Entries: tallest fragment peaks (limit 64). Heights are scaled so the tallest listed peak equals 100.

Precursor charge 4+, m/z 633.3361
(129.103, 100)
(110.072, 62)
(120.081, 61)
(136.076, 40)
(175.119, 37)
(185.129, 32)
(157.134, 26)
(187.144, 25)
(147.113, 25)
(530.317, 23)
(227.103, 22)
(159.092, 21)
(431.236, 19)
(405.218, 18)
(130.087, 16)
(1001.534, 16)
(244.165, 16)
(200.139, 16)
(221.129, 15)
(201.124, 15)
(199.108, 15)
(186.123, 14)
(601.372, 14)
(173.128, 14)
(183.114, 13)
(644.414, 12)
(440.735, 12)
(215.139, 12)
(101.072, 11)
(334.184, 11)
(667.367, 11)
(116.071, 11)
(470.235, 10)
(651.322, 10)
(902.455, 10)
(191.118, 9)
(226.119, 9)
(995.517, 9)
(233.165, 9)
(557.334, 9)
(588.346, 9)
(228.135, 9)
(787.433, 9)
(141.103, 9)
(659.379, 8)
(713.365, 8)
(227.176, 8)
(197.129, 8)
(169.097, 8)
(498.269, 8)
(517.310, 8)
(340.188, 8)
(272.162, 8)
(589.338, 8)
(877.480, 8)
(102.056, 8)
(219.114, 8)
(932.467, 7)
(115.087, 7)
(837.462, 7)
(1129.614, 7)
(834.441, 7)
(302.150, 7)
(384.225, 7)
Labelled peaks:
147.113,y1+ +K
601.372,y6+
201.124,y6+++
787.433,y8+ +AD
902.455,y9+ +D
1001.534,y10+ +V
1129.614,y11+ +K
877.480,y17++
185.129,b2+ +LA
129.103,y1-H2O+
130.087,y1-NH3+
157.134,a2+
340.188,internal PEI
384.225,internal PTGK
102.056,imm(E)
120.081,imm(F)
Rank 1: LAATFASDPEITIAKVDADAPTGKK
P(correct): 0.90
PTMs: none | Formula: C112H184N28O38 | Calculated mass: 2529.3326 Da | Explained intensity: 35% | Bonds covered: 8 of 24 | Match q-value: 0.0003 | Residues whose order the peaks leave open: L1-A2, A3-D8, P9-A14, A18-D19, A20-K24

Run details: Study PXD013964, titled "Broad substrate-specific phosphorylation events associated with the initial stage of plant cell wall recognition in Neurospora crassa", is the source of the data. Organism of origin: Neurospora crassa. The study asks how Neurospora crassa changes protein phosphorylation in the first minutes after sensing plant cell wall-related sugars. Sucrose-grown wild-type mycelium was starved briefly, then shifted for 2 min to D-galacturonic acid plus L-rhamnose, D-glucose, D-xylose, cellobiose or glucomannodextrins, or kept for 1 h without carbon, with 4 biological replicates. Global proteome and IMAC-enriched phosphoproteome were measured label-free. Sample details: strain: FGSC 2489; genotype: wild type; medium: Vogel's salts, pre-grown on 2% sucrose; treatment: D-galacturonic acid + L-rhamnose; dose: 1 mM each; time: 2 minute. Digestion enzyme: trypsin. The spectra were recorded on Q Exactive.